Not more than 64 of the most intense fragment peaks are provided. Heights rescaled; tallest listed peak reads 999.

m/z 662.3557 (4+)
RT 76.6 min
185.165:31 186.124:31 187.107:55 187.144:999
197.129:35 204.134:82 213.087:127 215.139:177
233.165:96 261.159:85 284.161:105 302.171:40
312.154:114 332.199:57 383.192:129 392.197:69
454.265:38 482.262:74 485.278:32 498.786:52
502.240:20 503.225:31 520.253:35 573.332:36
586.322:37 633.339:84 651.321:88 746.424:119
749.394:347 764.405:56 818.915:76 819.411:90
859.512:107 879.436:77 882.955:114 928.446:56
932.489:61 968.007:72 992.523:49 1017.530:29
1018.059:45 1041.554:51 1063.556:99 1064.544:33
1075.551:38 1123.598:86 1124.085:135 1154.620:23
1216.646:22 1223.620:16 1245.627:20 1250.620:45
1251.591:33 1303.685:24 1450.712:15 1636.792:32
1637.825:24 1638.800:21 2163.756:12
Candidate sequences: {"TISVPDVAVKGEFSGYHLLLQGMGK": "99%"}
PTMs: none
Calculated mass: 2645.3887 Da
Error: +1.9 ppm
Intensity explained: 71%
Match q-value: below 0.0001
Neutral mass: 2645.394 Da
Order taken from the database: T1-I2, P5-D6, G11-F13, G15-Y16, G22-M23, G24-K25
Peaks accounted for: a2 = 187.14; y21 3+ = 749.39; b2 = 215.14; int PDVA = 383.19; int PD = 213.09; y7 = 746.42; y16 2+ = 882.96; int VPD = 312.15; y8 = 859.51; b3-H2O = 284.16; y15 2+ iso1 = 819.41; y21 2+ = 1123.60; y6 = 633.34; y2 = 204.13; y15 2+ = 818.92; int PDVAV = 482.26; y18 2+ = 968.01; y4 = 392.20; y17 2+ = 932.49; y2-NH3 = 187.11; y9 2+ = 498.79; b3 = 302.17; b2-H2O = 197.13; y5 = 520.25; y15 = 1636.79; y2-H2O = 186.12; y5-NH3 = 503.23; y19 2+ = 1017.53; y12 = 1303.69; y11 = 1216.65

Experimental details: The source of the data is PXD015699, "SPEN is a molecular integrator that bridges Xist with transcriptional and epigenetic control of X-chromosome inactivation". The sample comes from Mus musculus. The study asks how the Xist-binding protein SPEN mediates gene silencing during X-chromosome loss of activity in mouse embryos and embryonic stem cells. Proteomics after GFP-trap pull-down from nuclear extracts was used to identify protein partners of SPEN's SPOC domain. Sample conditions: material: nuclear extract; extract: GFP-trap immunoprecipitate. The proteins underwent trypsin digestion. Fragment spectra were generated by HCD and measured on Q Exactive HF-X.